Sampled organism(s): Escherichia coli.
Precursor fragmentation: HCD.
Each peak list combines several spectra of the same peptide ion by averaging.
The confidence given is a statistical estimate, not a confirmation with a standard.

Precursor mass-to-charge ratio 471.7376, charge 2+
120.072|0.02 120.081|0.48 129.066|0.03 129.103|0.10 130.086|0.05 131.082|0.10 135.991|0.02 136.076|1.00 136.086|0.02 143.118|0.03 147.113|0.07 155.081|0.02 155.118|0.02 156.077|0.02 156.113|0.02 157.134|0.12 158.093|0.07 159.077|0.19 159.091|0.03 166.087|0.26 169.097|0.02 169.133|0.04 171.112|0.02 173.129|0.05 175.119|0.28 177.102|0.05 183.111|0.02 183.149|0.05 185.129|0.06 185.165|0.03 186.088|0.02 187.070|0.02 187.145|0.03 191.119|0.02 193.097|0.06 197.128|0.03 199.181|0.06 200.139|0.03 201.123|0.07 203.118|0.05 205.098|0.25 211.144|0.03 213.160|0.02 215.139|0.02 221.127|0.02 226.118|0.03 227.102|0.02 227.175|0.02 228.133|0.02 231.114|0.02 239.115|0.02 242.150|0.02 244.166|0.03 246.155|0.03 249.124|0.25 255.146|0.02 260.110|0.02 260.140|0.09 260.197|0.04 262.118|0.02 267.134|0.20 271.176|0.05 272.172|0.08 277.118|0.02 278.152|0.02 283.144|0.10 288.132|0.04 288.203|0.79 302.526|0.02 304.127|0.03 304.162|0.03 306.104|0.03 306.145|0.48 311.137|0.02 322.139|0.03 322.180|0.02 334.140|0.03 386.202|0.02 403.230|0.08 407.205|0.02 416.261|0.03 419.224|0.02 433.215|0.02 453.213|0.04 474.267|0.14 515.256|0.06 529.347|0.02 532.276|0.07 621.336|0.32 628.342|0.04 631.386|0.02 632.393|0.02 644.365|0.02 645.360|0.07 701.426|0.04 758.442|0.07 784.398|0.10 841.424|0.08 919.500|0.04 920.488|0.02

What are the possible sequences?
TGYFADLR
Confidence in the match: 0.99

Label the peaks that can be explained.
F immonium 120.08 | a2+ 131.08 | Y immonium 136.08 | y1-NH3+ 158.09 | b2+ 159.08 | y1+ 175.12 | AD internal 187.07 | y2-NH3+ 271.18 | YF-CO internal 283.14 | y2+ 288.20 | b3-H2O+ 304.13 | YF internal 311.14 | b3+ 322.14 | FAD internal 334.14 | y3-NH3+ 386.20 | y3+ 403.23 | y4+ 474.27 | y5+ 621.34 | y6+ 784.40 | y7+ 841.42